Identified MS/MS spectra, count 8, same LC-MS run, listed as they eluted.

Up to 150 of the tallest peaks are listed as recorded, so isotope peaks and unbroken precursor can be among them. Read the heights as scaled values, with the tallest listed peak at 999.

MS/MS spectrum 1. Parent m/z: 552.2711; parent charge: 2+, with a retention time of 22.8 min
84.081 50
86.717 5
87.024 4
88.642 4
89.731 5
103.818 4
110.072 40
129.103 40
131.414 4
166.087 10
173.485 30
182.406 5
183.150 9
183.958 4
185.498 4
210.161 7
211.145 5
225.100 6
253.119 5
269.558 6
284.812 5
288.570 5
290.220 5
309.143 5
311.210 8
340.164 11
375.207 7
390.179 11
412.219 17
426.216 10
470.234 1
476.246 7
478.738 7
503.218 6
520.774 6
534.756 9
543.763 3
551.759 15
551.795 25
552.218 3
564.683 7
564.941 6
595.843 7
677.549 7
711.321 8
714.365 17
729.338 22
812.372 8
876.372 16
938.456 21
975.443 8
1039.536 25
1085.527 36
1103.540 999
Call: KVM[Oxidation]PQNHSF
Estimated probability: 0.90
Formula: C48H74N14O14S
Backbone bonds with an ion: 6 of 8
Peak assignments:
84.081 imm. K-NH3
110.072 imm. H
166.087 y1
210.161 b2-H2O
211.145 b2-NH3
253.119 y2
311.210 b3-CH4SO
375.207 b3
390.179 y3
426.216 b7++
543.763 parent-NH3++
711.321 y6-H2O
714.365 b6
729.338 y6
812.372 y7-CH4SO
876.372 y7
938.456 b8
975.443 y8
1103.540 parent

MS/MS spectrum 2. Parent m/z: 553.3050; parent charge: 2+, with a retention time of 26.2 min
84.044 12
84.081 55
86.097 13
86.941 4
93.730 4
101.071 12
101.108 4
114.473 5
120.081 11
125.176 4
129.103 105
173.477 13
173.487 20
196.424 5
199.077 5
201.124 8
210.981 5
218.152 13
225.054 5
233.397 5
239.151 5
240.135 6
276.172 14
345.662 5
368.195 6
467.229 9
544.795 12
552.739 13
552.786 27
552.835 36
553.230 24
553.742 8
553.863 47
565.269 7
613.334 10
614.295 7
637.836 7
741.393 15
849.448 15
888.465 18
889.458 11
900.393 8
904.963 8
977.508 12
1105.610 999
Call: KQQEVQFKA
Estimated probability: 0.90
Formula: C49H80N14O15
Backbone bonds with an ion: 5 of 8
Peak assignments:
84.044 imm. E-H2O
84.081 imm. K-NH3
101.071 imm. Q
101.108 a1
120.081 imm. F
201.124 y2-NH3
218.152 y2
239.151 b2-H2O
240.135 b2-NH3
368.195 b3-NH3
544.795 parent-NH3++
613.334 b5
741.393 b6
849.448 y7
888.465 b7
977.508 y8
1105.610 parent

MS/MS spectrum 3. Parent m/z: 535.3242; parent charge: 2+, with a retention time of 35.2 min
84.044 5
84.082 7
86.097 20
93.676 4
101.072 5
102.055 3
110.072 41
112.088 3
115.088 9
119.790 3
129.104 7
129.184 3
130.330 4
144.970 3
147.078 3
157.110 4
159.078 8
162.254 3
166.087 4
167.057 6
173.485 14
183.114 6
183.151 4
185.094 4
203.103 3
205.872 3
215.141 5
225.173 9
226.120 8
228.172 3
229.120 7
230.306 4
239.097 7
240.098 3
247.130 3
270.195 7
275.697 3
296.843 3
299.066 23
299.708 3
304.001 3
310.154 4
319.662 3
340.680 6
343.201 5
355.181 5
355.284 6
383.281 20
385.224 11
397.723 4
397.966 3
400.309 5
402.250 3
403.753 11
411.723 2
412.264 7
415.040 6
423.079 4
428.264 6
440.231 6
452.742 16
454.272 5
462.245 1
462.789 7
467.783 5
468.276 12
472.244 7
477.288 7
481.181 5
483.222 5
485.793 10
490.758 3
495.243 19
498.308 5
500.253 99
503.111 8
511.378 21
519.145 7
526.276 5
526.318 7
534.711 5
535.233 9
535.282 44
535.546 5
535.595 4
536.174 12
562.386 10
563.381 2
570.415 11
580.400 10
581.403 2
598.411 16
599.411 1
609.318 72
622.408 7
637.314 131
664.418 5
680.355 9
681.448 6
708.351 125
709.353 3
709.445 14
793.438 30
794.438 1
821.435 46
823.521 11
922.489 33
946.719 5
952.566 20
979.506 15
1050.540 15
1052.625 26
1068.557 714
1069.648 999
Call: RILKSPQEV
Estimated probability: 0.90
Formula: C47H84N14O14
Backbone bonds with an ion: 6 of 8
Peak assignments:
84.044 imm. E-H2O
84.082 imm. K-NH3
86.097 imm. L/I
101.072 imm. Q
102.055 imm. E
112.088 imm. R-NH3
229.120 y2-H2O
247.130 y2
270.195 b2
299.708 b5++
355.284 a3
383.281 b3
403.753 b7-NH3++
412.264 b7++
467.783 b8-H2O++
468.276 b8-NH3++
472.244 y4
511.378 b4
526.318 parent-H2O++
570.415 a5
580.400 b5-H2O
581.403 b5-H2O isotope
598.411 b5
599.411 b5 isotope
823.521 b7
952.566 b8
1069.648 parent
Apparently also in the isolation window: RLDDHALTGA, charge 2, m/z 534.78; its peaks: y2 147.078, b3 385.224, b4 500.253, b5 637.314, b6 708.351, b7 821.435, b8 922.489, b9 979.506

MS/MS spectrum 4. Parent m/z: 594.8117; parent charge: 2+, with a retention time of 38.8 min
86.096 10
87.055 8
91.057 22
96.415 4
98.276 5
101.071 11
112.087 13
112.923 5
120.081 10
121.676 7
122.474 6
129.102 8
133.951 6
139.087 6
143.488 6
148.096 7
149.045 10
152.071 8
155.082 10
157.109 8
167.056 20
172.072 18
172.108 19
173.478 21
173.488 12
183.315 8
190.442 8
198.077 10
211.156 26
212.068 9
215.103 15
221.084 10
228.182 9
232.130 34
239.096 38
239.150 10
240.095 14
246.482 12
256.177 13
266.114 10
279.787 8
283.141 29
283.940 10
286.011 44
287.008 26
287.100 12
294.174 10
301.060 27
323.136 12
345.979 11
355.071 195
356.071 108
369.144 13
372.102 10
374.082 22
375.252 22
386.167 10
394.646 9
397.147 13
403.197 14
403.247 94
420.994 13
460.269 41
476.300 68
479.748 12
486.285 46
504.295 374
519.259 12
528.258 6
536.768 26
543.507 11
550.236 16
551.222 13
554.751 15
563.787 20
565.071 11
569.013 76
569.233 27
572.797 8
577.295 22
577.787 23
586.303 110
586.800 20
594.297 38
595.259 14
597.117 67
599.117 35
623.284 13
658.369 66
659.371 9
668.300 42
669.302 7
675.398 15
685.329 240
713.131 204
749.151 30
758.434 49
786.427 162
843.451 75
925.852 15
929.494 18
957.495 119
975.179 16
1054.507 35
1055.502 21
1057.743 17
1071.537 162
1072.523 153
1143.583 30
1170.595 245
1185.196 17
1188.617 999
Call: RVFTPGQGNNV
Estimated probability: 0.99
Formula: C51H81N17O16
Backbone bonds with an ion: 8 of 10
Peak assignments:
87.055 imm. N
101.071 imm. Q
112.087 imm. R-NH3
120.081 imm. F
215.103 y2-NH3
228.182 a2
232.130 y2
239.150 b2-NH3
256.177 b2
283.141 internal-PGQ
375.252 a3
386.167 y4-NH3
403.197 y4
403.247 b3
476.300 a4
486.285 b4-H2O
504.295 b4
586.303 parent-NH3++
586.800 parent-NH3++ isotope
658.369 b6
659.371 b6 isotope
668.300 y7-NH3
669.302 y7-NH3 isotope
685.329 y7
758.434 a7
786.427 b7
843.451 b8
929.494 a9
957.495 b9
1054.507 b10-NH3
1055.502 b10-NH3 isotope
1071.537 b10
1188.617 parent

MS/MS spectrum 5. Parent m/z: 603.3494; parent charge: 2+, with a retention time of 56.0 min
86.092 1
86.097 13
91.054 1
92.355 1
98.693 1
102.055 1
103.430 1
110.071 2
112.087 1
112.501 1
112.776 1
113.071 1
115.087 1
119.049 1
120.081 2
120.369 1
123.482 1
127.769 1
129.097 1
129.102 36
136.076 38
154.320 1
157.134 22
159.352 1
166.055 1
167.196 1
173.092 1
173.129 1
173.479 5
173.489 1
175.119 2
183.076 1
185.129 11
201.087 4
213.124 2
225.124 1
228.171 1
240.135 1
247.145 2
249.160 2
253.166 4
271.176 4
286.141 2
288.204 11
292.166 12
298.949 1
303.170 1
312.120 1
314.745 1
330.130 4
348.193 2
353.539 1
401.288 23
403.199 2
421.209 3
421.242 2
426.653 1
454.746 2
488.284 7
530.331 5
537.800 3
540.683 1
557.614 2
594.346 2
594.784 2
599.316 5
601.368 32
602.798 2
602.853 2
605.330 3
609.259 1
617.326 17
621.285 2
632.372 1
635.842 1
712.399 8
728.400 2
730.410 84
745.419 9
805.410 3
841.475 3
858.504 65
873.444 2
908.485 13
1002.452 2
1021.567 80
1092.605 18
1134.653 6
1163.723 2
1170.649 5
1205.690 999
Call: ALYKEAELRL
Estimated probability: 0.99
Formula: C55H92N14O16
Backbone bonds with an ion: 9 of 9
Peak assignments:
86.097 imm. L/I
102.055 imm. E
112.087 imm. R-NH3
136.076 imm. Y
157.134 a2
185.129 b2
271.176 y2-NH3
288.204 y2
303.170 b5++
312.120 internal-EAE-H2O
330.130 internal-EAE
348.193 b3
401.288 y3
403.199 internal-YKE-H2O
421.209 internal-YKE
421.242 y7-NH3++
530.331 y4
537.800 b9++
594.346 parent-H2O++
601.368 y5
605.330 b5
712.399 y6-H2O
730.410 y6
805.410 b7
841.475 y7-NH3
858.504 y7
1021.567 y8
1134.653 y9
1205.690 parent

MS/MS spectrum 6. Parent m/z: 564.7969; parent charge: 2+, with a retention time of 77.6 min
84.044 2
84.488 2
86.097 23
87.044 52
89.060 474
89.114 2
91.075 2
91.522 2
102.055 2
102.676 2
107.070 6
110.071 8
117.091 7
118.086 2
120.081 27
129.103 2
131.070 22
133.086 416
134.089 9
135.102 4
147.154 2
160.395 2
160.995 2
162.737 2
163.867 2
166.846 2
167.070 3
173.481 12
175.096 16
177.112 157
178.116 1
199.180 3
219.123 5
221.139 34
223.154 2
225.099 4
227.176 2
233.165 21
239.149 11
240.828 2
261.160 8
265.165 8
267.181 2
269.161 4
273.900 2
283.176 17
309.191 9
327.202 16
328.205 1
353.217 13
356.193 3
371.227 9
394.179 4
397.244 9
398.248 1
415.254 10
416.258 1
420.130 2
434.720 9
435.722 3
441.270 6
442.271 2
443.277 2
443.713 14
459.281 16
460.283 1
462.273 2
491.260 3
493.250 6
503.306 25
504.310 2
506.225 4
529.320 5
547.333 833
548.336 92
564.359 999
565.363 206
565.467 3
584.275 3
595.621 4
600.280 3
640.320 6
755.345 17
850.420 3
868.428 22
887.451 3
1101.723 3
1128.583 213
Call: FLLDFHSHL
Estimated probability: 0.90
Formula: C55H77N13O13
Backbone bonds with an ion: 7 of 8
Peak assignments:
86.097 imm. L/I
110.071 imm. H
120.081 imm. F
233.165 a2
261.160 b2
269.161 y2
356.193 y3
434.720 y7++
491.260 y8++
493.250 y4
640.320 y5
755.345 y6
850.420 y7-H2O
868.428 y7
1128.583 parent

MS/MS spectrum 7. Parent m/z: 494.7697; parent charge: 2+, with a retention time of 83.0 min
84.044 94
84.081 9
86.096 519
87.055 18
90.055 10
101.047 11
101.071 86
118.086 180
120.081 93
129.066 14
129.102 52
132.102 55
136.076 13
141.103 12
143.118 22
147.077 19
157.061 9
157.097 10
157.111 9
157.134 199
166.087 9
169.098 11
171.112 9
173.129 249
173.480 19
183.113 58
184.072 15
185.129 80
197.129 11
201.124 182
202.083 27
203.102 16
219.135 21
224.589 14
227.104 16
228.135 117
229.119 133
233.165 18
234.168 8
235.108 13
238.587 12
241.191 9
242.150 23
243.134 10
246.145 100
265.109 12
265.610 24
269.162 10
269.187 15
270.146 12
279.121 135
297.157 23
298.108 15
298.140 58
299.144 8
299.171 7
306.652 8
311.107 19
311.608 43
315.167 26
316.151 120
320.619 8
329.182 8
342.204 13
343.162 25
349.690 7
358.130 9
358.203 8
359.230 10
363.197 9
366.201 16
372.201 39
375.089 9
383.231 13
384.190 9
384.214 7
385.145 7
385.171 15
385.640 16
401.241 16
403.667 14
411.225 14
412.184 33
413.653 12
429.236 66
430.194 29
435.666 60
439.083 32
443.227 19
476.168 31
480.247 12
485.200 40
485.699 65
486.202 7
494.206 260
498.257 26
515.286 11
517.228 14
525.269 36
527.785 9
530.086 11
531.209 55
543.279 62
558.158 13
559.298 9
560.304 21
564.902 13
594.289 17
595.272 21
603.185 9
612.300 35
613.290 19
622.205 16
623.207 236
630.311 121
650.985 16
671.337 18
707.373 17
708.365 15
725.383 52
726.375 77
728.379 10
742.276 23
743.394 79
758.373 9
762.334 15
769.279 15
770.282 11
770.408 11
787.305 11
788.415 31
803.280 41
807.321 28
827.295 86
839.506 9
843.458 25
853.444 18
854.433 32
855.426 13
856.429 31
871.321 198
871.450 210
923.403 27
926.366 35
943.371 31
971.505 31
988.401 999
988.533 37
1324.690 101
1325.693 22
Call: SLDINSLQV
Estimated probability: 0.99
Formula: C42H73N11O16
Backbone bonds with an ion: 7 of 8
Peak assignments:
84.044 imm. Q-NH3
86.096 imm. L/I
87.055 imm. N
101.071 imm. Q
118.086 y1
173.129 a2
183.113 b2-H2O
201.124 b2
228.135 y2-H2O
229.119 y2-NH3
246.145 y2
297.157 internal-INS-H2O
298.140 b3-H2O
299.144 b3-H2O isotope
315.167 internal-INS
316.151 b3
329.182 internal-SLQ
342.204 y3-NH3
343.162 internal-DIN
359.230 y3
401.241 a4
411.225 b4-H2O
429.236 b4
430.194 internal-DINS
443.227 internal-NSLQ
515.286 a5
525.269 b5-H2O
543.279 b5
560.304 y5
612.300 b6-H2O
613.290 b6-NH3
630.311 b6
725.383 b7-H2O
726.375 b7-NH3
743.394 b7
770.408 y7-H2O
788.415 y7
843.458 a8
853.444 b8-H2O
854.433 b8-NH3
871.450 b8
988.533 parent

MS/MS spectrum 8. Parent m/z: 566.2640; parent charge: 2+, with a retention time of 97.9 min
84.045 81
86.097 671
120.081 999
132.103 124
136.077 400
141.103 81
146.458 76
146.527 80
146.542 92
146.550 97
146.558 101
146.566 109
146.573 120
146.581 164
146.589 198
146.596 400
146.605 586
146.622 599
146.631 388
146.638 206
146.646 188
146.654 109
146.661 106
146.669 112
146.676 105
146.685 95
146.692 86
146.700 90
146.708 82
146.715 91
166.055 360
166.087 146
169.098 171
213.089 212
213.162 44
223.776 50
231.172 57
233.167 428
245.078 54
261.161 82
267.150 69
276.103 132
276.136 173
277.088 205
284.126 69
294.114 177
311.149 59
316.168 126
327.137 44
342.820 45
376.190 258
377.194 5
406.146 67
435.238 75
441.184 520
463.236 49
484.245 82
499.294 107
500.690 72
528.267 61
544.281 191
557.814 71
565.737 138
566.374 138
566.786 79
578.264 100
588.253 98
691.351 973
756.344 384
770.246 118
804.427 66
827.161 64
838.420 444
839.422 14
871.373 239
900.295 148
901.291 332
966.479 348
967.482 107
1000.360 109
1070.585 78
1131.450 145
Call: FLDPAFFQM[Oxidation]
Estimated probability: 0.99
Formula: C55H74N10O14S
Backbone bonds with an ion: 6 of 8
Peak assignments:
84.045 imm. Q-NH3
86.097 imm. L/I
120.081 imm. F
141.103 internal-PA-CO
166.055 y1
169.098 internal-PA
213.089 internal-DP
233.167 a2
261.161 b2
276.103 y2-H2O
276.136 internal-FQ
277.088 y2-NH3
284.126 internal-DPA
294.114 y2
316.168 internal-PAF
376.190 b3
377.194 b3 isotope
441.184 y3
463.236 internal-PAFF
544.281 b5
588.253 y4
691.351 b6
756.344 y6
838.420 b7
839.422 b7 isotope
871.373 y7
966.479 b8
967.482 b8 isotope

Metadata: Species sampled: Homo sapiens. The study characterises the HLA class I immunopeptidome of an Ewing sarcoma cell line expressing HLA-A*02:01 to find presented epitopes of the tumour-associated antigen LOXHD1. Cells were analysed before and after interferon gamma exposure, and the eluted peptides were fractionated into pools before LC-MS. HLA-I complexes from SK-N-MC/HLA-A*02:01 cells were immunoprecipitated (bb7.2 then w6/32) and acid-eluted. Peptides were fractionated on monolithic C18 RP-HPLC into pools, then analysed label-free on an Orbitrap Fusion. The sample: run type: fraction series; strain: SK-N-MC expressing HLA-A*02:01; material: cells; health: Ewing sarcoma; treatment: untreated; extract: HLA class I peptides (bb7.2 immunoprecipitation); fraction: 3. Was there a digestion step? No, the peptides were measured without protease treatment. What were the spectra measured on? Orbitrap Fusion.